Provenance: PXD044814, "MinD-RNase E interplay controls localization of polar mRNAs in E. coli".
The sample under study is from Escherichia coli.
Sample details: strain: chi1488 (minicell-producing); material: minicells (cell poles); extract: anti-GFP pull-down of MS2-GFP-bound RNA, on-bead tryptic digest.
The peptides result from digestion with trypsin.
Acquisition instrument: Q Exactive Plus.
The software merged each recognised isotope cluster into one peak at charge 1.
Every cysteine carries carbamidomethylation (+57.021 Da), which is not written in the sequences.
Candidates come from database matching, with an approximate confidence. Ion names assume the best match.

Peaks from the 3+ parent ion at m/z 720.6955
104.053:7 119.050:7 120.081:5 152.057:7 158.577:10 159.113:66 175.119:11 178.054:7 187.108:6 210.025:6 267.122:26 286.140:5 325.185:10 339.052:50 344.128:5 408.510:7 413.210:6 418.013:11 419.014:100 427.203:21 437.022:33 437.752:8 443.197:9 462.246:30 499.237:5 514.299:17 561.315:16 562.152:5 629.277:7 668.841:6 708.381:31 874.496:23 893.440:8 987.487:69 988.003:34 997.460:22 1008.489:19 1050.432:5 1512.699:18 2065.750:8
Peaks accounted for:
175.12 → y1
462.25 → y3
561.32 → y4
708.38 → y5
1008.49 → y8
987.49 → y16++
187.11 → b2
159.11 → a2
286.14 → int. IDG
325.19 → int. PVQ
104.05 → Imm-M
120.08 → Imm-F
Match: SVPVQHPMYIDGQFVTWR (prob. 90%)
Modifications: none | Molecular formula: C100H146N26O26S | Calculated mass: 2159.0622 Da | Precursor mass error: +1.1 ppm | Explained intensity: 37% | Bonds covered: 6 of 17 | Protein match: Lactaldehyde dehydrogenase (aldA, P25553) | Position in protein: 2-19 | Neutral mass: 2159.065 Da | Stretches of unproven order: S1-V2, P3-I10, D11-Q13, T16-W17